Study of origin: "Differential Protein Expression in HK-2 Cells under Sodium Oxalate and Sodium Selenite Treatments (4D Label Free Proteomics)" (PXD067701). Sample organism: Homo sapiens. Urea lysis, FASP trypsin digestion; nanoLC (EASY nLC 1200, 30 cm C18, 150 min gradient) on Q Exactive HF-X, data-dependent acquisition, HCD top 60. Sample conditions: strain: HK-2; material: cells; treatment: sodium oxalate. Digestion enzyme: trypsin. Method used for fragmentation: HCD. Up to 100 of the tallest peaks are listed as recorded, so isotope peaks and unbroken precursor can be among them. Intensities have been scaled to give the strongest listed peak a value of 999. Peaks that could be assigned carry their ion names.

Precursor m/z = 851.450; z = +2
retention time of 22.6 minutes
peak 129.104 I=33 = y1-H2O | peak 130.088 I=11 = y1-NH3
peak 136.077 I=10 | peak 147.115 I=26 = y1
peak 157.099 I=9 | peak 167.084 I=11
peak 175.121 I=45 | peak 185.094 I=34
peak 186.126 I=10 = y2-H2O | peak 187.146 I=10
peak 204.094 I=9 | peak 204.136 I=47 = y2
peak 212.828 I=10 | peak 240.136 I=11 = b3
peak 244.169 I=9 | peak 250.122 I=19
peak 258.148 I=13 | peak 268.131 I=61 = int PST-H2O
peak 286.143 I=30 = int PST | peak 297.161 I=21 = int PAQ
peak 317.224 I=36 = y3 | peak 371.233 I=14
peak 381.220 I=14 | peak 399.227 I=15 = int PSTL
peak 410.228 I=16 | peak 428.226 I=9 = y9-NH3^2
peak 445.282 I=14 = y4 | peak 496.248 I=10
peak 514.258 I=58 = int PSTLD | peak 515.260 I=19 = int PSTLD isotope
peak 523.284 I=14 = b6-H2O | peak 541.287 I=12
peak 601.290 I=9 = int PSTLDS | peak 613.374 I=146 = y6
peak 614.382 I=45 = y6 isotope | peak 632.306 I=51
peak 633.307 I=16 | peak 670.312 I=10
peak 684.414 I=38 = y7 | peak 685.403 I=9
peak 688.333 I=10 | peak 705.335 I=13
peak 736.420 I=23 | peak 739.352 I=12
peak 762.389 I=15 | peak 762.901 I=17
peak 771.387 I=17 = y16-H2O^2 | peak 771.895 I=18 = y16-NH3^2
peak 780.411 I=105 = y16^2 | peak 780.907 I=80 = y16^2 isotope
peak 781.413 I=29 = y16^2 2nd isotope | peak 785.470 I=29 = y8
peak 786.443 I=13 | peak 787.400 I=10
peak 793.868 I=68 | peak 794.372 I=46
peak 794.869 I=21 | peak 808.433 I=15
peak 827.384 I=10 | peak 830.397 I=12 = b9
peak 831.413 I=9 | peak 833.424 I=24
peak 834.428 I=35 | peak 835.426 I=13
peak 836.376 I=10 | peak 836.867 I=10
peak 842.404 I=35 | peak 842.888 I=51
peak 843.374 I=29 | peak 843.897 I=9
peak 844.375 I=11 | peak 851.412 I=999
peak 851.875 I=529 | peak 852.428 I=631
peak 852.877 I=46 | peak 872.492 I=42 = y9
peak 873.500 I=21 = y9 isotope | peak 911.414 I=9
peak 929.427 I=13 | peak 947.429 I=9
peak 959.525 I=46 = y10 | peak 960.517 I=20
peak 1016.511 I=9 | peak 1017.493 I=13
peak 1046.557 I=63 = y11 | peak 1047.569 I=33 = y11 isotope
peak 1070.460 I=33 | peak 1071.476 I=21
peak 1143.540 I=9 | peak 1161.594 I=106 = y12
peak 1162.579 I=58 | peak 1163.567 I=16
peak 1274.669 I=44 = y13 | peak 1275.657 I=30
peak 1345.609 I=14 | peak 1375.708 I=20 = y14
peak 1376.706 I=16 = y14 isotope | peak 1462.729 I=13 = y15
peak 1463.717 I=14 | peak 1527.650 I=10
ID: AAPSTLDSSSTAPAQLGK, secure, 99%
Molecular formula: C71H120N20O28
Explained intensity: 29%
Bond coverage: 15 of 17
Source protein: Signal recognition particle receptor subunit beta (SRPRB, Q9Y5M8)
Species: Homo sapiens
Precursor neutral mass: 1700.885 Da
Cleavage: one end was not made by the enzyme